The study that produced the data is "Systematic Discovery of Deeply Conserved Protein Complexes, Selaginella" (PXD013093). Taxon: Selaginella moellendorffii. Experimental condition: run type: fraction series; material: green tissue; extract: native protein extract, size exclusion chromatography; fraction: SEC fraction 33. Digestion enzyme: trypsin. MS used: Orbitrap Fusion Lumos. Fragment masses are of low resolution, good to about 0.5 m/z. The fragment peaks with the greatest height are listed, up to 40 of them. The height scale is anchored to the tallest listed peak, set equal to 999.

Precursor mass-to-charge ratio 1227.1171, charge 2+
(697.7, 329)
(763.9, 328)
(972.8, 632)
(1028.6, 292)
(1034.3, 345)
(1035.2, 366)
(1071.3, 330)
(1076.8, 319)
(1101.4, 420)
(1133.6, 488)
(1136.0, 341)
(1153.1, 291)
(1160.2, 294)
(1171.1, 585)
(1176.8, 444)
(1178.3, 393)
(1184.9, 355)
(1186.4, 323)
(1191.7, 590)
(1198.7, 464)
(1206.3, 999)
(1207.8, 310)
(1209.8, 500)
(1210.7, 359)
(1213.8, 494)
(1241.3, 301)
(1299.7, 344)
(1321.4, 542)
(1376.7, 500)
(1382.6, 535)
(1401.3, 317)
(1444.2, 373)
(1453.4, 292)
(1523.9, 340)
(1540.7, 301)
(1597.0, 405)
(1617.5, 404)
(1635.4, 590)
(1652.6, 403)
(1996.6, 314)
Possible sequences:
* VLEDVGM[+15.9949]TSEQLYAVELLGGGTR (confidence 60%)
Measured neutral mass: 2452.220 Da
Marked peaks:
972.8	y10
1136.0	y11
1376.7	y13